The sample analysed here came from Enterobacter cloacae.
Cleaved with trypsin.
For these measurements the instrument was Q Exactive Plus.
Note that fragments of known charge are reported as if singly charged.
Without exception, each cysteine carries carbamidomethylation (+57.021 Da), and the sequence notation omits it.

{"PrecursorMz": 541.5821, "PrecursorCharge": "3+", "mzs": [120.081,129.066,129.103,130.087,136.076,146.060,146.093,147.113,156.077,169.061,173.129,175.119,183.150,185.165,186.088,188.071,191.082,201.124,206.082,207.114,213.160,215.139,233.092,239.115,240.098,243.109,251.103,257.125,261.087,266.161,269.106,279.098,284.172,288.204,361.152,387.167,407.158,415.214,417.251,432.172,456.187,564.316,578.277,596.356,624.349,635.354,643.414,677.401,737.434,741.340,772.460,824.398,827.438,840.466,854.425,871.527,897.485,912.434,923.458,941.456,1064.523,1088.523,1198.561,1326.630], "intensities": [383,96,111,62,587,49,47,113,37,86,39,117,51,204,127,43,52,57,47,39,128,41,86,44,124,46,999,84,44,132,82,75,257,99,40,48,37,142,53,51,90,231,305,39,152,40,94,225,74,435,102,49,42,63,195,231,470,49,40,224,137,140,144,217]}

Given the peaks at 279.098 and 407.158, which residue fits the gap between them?
That is a gap of 128.060, so it matches glutamine (Q) (residue mass 128.059).

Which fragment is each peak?
147.11: y1+ +K, 284.17: y2+ +H, 415.21: y3+ +M, 578.28: y4+ +Y, 741.34: y5+ +Y, 854.43: y6+ +L, 941.46: y7+ +S, 1088.52: y8+ +F, 279.10: b2+ +DY, 407.16: b3+ +Q, 129.10: y1-H2O+, 130.09: y1-NH3+, 266.16: y2-H2O+, 1326.63: y10-H2O+, 261.09: b2-H2O+, 251.10: a2+, 173.13: SL-CO internal, 201.12: SL internal, 257.13: QQ internal, 269.11: MH internal, 432.17: YMH internal, 120.08: imm. F, 136.08: imm. Y

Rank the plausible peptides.
1) DYQQFSLYYMHK, secure

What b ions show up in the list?
b2 and b3.